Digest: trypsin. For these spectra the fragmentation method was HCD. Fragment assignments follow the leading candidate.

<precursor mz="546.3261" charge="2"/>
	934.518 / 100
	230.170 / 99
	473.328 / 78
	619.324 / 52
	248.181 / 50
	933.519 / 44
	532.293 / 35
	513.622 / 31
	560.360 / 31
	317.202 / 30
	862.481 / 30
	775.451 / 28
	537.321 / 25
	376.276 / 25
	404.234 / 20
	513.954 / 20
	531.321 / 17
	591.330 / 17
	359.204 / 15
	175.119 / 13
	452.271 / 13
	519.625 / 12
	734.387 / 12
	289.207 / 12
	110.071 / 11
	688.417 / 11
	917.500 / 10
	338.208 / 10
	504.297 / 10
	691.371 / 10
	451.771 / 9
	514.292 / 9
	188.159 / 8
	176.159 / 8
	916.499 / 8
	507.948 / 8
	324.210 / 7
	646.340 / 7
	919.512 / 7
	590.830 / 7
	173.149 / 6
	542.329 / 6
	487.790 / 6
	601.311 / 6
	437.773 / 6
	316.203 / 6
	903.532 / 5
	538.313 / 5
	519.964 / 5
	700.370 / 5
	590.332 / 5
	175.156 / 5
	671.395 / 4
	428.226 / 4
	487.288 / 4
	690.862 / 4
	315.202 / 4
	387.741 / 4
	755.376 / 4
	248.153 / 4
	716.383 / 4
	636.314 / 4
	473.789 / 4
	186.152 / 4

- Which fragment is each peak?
  230.170 intact tag | 473.328 y2 | 619.324 b5 | 532.293 b4 | 560.360 y3 | 317.202 b1 | 775.451 y6 | 537.321 prec-18^2 | 376.276 y1 | 404.234 b2 | 591.330 a5 | 289.207 a1 | 688.417 y5 | 504.297 a4 | 601.311 b5-18 | 316.203 y4^2 | 671.395 y5-17 | 716.383 b6

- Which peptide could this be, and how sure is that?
    (tmt)-SSGASPK(tmt) (0.99)